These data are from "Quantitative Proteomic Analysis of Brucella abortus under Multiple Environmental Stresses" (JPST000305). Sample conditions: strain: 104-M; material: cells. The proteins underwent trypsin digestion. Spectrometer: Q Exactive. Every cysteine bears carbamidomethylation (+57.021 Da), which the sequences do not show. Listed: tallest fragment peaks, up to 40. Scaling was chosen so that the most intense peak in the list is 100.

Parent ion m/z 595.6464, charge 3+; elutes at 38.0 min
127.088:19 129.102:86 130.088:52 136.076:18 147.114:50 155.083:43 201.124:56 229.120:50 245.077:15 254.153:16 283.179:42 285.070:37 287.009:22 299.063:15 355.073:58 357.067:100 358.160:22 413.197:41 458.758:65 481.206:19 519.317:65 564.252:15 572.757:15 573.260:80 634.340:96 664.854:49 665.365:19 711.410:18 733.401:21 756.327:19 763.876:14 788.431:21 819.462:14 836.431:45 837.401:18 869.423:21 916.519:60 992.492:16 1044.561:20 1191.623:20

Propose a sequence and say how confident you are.
1. IDEVHFGAPGKN(deam)GTTLK: 99%

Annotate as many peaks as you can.
147.11 y1 +K, 519.32 y5, 634.34 y6 +N(deam), 819.46 y8 +GK, 916.52 y9 +P, 458.76 y9^2+, 1044.56 y11 +GA, 1191.62 y12 +F, 664.85 y13^2+ +H, 836.43 y16^2+ +DEV, 229.12 b2 +ID, 358.16 b3 +E, 869.42 b8, 129.10 y1-18, 130.09 y1-17, 201.12 a2, 127.09 int. PG-28, 155.08 int. PG, 245.08 int. DE, 283.18 int. PGK, 413.20 int. HFGA, 481.21 int. DEVH

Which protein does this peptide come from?
DUF945 domain-containing protein (BruAb1_0769, Q57DZ7), residues 152 to 168.

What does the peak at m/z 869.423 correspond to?
The annotation at m/z 869.423 is b8, which stands for the first 8 residues (IDEVHFGA), charge 1+.

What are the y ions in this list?
y1, y5, y6, y8, y9, y11, y12, y13 and y16.